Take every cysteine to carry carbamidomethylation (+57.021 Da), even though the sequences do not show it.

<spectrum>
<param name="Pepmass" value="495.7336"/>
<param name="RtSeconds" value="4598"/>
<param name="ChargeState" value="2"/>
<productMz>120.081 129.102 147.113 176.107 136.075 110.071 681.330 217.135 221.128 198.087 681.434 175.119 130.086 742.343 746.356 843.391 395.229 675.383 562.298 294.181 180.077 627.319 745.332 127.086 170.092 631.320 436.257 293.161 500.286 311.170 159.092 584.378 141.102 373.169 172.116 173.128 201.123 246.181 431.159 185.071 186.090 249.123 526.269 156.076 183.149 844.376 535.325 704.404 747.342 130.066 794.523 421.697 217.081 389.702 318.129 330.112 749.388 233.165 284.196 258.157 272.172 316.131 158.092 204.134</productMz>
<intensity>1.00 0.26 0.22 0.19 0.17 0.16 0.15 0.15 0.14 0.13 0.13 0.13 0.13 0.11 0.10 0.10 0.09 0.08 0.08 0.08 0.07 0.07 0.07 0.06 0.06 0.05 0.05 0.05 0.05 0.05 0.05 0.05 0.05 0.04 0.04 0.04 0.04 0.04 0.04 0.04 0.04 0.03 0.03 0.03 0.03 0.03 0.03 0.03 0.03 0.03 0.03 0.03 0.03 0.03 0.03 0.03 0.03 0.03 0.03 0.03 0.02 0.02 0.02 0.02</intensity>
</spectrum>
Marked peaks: y1+ 147.11, y2+ 294.18, y3+ 395.23, y4+ 526.27, y5+ 627.32, y6+ 742.34, y7+ 843.39, b2+ 249.12, y1-H2O+ 129.10, y1-NH3+ 130.09, a2+ 221.13, internal-TDT 318.13, imm(F) 120.08
Possible identities:
  FTDTMTFK: near certain
Molecular formula: C45H67N9O14S; Calculated mass: 989.4528 Da; Error: -0.2 ppm; Explained intensity: 43%; Backbone bonds with an ion: 7 of 7; Species: Mus musculus

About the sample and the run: This one is from Mus musculus. The peptides come from proteins digested with trypsin. The measurements used Orbitrap Exploris 480 as the mass spectrometer and HCD for fragmentation.